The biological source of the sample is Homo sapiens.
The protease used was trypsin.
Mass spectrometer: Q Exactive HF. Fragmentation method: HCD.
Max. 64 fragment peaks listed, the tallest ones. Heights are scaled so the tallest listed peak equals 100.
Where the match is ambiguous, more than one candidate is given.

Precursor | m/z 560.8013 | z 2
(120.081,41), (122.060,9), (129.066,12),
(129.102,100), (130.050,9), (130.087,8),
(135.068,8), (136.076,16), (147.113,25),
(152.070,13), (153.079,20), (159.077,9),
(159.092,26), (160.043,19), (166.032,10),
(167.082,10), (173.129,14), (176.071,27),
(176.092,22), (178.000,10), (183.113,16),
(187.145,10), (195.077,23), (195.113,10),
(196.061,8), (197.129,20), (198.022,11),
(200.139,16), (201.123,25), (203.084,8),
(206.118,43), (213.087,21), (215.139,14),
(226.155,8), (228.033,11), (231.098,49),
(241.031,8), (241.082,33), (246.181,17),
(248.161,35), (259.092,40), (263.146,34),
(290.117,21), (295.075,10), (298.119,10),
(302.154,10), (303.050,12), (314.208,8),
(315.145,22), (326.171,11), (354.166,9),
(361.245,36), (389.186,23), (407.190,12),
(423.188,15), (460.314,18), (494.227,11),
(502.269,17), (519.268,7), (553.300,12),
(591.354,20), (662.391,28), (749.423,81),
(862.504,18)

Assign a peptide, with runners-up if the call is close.
EEISAMVLTK (secure, 99%)

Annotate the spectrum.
{"y(1)-18": 129.102, "y(1)-17": 130.087, "y(1)": 147.113, "a(2)": 231.098, "b(2)-18": 241.082, "y(2)": 248.161, "b(2)": 259.092, "int(SAM)": 290.117, "int(AMV)": 302.154, "int(VLT)": 314.208, "b(3)-18": 354.166, "y(3)": 361.245, "int(SAMV)": 389.186, "y(4)": 460.314, "y(5)": 591.354, "y(6)": 662.391, "y(7)": 749.423, "y(8)": 862.504}

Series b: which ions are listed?
b2.

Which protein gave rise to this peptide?
Endoplasmic reticulum chaperone BiP (HSPA5, P11021), residues 143 to 152.

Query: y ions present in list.
y1, y2, y3, y4, y5, y6, y7 and y8.

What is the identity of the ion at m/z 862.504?
Peak m/z 862.504 -> y(8): the last 8 residues (ISAMVLTK), charge 1+.